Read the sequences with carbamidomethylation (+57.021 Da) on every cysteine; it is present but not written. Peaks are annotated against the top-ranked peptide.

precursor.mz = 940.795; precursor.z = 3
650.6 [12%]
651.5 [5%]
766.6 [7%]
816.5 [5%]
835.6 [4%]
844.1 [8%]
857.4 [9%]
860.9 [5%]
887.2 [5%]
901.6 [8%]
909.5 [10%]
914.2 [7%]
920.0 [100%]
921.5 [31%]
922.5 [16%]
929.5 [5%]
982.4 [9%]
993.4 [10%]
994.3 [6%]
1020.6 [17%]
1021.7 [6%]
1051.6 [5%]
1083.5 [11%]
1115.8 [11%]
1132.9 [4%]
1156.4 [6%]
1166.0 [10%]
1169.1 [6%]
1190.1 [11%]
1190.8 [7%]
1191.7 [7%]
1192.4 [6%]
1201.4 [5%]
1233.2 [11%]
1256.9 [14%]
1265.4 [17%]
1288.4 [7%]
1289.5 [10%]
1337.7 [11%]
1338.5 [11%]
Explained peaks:
* 650.6 = y5
* 921.5 = y8 +GVD
* 1020.6 = y9 +V
* 1190.8 = y11 +GL
* 909.5 = y17 2+
* 982.4 = y18 2+ +M(ox)
* 1265.4 = y23 2+
* 857.4 = b7
* 766.6 = b13 2+
* 1288.4 = b23 2+
* 1337.7 = b24 2+ +V
* 1083.5 = b9-H2O
* 835.6 = b15-H2O 2+
* 1115.8 = y20 2+ or y10-H2O
* 651.5 = y5 isotope
* 922.5 = y8 isotope
* 1021.7 = y9 isotope
Proposed peptides:
1) YQEAVEDM(ox)PCGNVVGLVGVDKYIVK plus a sodium ion in place of a proton (+21.982 Da), site not determined, highly likely, 90%
Protein match: Elongation factor 2 (Tb10.70.2650, Q38BE4) | Residues: 442-466 | Neutral mass: 2819.363 Da

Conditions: Origin (species): Trypanosoma brucei. Experimental condition: material: cell lysate; treatment: affinity pull-down with TbUMSBP2 bait; extract: high-salt eluate, SDS-PAGE gel band, tryptic digest. Proteins were cut into peptides with trypsin. For these measurements the instrument was LTQ Orbitrap and fragmentation was done by CID. Low-resolution MS/MS; allow 0.5 m/z on fragment masses.